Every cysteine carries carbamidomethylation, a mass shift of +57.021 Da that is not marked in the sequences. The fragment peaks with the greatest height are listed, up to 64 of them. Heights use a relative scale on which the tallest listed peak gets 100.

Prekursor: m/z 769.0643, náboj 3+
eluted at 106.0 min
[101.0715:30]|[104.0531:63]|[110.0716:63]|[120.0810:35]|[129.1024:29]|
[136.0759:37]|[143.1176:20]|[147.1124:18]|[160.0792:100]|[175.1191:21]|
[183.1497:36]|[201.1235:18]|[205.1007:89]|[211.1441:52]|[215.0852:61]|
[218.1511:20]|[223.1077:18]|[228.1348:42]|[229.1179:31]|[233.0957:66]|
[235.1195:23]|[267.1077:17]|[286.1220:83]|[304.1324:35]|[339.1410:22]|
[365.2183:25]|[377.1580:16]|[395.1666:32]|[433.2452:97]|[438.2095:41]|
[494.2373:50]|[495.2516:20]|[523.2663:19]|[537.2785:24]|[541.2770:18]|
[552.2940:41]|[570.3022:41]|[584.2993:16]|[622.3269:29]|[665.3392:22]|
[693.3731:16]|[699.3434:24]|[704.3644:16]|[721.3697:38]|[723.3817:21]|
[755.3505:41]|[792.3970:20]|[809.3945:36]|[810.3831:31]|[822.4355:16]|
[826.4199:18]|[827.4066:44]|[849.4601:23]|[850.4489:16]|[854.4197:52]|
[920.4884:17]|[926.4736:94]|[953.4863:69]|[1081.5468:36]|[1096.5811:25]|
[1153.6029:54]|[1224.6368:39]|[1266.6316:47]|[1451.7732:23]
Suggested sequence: MTAISNHVVQAGGIVQEHPLGF (secure)
Theoretical neutral mass: 2304.1685 Da; Intensity explained: 72%; Cleavages seen: 15 of 21; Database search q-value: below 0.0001; Protein match: Very long-chain specific acyl-CoA dehydrogenase, mitochondrial (DPMN_134147, A0A9D4FVQ1); Neutral mass: 2304.171 Da; Stretches of unproven order: M1-T2, I4-H7, P19-L20, G21-F22
Fragment annotation: 101.0715 is imm. Q, 104.0531 is imm. M, 110.0716 is imm. H, 120.0810 is imm. F, 183.1497 is internal PL-28, 201.1235 is internal IS, 205.1007 is a2, 211.1441 is internal PL, 215.0852 is b2-18, 223.1077 is y2, 228.1348 is internal VQ, 233.0957 is b2, 235.1195 is internal HP, 267.1077 is internal EH, 286.1220 is b3-18, 304.1324 is b3, 339.1410 is internal SNH, 377.1580 is internal QEH-18, 395.1666 is internal QEH, 433.2452 is y4, 438.2095 is internal SNHV, 494.2373 is internal VQEH, 541.2770 is b10^2, 570.3022 is y5, 699.3434 is y6, 755.3505 is b7, 809.3945 is y7-18, 810.3831 is y7-17, 826.4199 is a8, 827.4066 is y7, 854.4197 is b8, 926.4736 is y8, 953.4863 is b9, 1081.5468 is b10, 1096.5811 is y10, 1153.6029 is y11, 1224.6368 is y12, 1266.6316 is b13, 1451.7732 is y14

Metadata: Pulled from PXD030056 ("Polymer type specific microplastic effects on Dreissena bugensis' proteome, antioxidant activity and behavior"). The analysed material came from Dreissena rostriformis bugensis. Enzyme used for proteolysis: trypsin. Run on Q Exactive HF-X.